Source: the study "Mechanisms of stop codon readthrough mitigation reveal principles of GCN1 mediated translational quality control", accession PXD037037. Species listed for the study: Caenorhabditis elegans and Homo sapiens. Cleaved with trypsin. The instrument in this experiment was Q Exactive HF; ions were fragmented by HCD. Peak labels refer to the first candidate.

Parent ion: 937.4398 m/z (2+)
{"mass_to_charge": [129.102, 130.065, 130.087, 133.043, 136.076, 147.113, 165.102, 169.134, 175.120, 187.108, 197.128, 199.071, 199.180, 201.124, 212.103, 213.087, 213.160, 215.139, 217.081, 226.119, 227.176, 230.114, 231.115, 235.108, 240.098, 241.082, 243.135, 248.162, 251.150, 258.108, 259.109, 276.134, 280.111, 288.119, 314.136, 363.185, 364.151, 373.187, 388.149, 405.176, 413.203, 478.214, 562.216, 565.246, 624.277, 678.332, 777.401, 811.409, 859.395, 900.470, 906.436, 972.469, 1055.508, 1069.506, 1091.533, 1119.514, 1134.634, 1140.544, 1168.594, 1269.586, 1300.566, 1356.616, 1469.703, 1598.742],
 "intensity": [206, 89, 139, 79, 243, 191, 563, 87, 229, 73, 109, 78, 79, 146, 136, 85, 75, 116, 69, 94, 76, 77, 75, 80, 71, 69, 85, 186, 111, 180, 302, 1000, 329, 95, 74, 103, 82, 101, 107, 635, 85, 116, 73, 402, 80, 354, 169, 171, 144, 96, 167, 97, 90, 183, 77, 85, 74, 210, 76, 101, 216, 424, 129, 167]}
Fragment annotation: 147.113 y1 +K, 248.162 y2 +T, 363.185 y3 +D, 478.214 y4 +D, 565.246 y5 +S, 678.332 y6 +L, 777.401 y7 +V, 906.436 y8 +E, 1069.506 y9 +Y, 1140.544 y10 +A, 1269.586 y11 +E, 1356.616 y12 +S, 1469.703 y13 +I, 1598.742 y14 +E, 276.134 b2 +FQ, 405.176 b3 +E, 129.102 y1-H2O, 130.087 y1-NH3, 259.109 b2-NH3, 388.149 b3-NH3, 199.071 internal SE-H2O, 201.124 internal IS, 213.160 internal VL, 215.139 internal EI-CO, 217.081 internal SE, 230.114 internal QE-CO, 235.108 internal AY, 240.098 internal QE-H2O, 243.135 internal EI, 258.108 internal QE, 288.119 internal SEA, 364.151 internal EAY, 136.076 Y immonium
Assignment: FQEISEAYEVLSDDTK, probability 99%
PTMs: none
Molecular formula: C82H124N18O32
Calculated mass: 1872.8629 Da
Error: +1.1 ppm
Matched intensity: 64%
Bond coverage: 14 of 15
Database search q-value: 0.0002
Measured neutral mass: 1872.865 Da
Residues whose order the peaks leave open: F1-Q2